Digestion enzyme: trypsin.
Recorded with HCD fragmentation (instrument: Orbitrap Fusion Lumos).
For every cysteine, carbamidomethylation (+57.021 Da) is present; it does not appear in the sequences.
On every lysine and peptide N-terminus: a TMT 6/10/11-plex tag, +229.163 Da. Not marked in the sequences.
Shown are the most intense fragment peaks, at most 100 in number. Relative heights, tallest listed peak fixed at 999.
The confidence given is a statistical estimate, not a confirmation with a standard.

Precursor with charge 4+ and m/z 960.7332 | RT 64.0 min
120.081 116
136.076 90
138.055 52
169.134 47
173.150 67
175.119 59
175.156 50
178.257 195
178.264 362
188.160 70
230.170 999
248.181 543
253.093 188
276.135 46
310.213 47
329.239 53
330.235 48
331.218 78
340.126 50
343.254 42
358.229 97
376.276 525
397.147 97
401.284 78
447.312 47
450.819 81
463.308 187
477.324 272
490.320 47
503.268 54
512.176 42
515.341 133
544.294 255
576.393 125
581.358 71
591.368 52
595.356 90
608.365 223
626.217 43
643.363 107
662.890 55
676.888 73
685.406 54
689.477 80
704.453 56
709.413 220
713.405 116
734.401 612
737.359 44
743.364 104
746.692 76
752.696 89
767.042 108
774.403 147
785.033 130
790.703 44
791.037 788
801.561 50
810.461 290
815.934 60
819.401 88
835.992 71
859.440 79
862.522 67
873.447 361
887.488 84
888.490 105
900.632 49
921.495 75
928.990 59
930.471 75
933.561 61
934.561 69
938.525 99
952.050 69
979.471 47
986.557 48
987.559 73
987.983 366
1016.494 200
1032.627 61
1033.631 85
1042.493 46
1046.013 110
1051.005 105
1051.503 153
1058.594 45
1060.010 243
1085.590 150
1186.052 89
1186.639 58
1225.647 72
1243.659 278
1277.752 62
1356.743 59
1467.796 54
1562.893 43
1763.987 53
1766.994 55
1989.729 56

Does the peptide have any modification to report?
No modification to report.

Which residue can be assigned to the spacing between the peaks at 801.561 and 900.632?
The two peaks differ by 99.071; this matches valine (V), residue mass 99.068.

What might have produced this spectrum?
TIKVECYDYDNDGSHDLIGTFQTTMTK (99%)

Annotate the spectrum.
120.081: immonium F; 136.076: immonium Y; 230.170: tag ion; 253.093: internal HD; 276.135: internal FQ; 331.218: b1; 340.126: internal SHD; 376.276: y1; 397.147: internal DGSH; 401.284: b3^2; 450.819: b4^2; 477.324: y2; 515.341: b5^2; 595.356: b6^2; 608.365: y3; 676.888: b7^2; 709.413: y4; 734.401: b8^2; 737.359: y18^3; 752.696: b15^3; 791.037: b16^3; 801.561: b3; 810.461: y5; 815.934: b9^2; 873.447: b10^2; 900.632: b4; 921.495: y6-NH3; 930.471: b11^2; 938.525: y6; 979.471: b12-NH3^2; 987.983: b12^2; 1016.494: b13^2; 1051.005: b14-H2O^2; 1051.503: b14-NH3^2; 1060.010: b14^2; 1085.590: y7; 1186.052: b16^2; 1186.639: y8; 1225.647: y9-H2O; 1243.659: y9; 1356.743: y10; 1467.796: b8
Apparently also in the isolation window: QADVMIVAGTLTNK, charge 2, m/z 960.06; its peaks: 490.320: y2; 544.294: b3; 591.368: y3; 643.363: b4; 704.453: y4; 774.403: b5; 862.522: y6; 887.488: b6; 933.561: y7; 986.557: b7; 1032.627: y8